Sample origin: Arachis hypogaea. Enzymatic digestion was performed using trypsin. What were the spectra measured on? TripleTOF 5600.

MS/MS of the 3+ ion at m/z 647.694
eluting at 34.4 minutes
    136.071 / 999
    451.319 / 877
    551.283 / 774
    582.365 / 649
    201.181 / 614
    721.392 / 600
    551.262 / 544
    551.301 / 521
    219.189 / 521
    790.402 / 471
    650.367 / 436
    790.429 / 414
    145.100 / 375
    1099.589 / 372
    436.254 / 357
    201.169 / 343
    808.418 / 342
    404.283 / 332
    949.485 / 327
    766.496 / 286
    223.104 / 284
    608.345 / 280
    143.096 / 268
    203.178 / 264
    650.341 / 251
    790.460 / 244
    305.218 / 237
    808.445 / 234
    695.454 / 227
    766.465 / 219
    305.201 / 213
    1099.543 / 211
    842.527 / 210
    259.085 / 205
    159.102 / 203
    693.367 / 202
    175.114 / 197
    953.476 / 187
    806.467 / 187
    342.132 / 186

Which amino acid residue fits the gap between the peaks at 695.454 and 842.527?
The difference is 147.073, which corresponds to phenylalanine (F), residue mass 147.068.

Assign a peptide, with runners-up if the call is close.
{"[iTRAQ8plex]-MDVASYQFIMK[iTRAQ8plex]": 0.99}

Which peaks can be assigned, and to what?
436.25	b1+
451.32	y1+
551.28	b2+
582.37	y2+
650.34	b3+
695.45	y3+
721.39	b4+
790.40	b5-H2O+
808.42	b5+
842.53	y4+
953.48	b6-H2O+
1099.54	b7+

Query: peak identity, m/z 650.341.
m/z 650.341 corresponds to b3+, i.e. the first 3 residues (MDV), charge 1+.

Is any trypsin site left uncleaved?
Missed sites: 0.

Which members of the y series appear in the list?
y1, y2, y3 and y4.

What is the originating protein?
Pentatricopeptide repeat-containing protein (Ahy_A08g038007, A0A445BSL7), residues 493 to 503.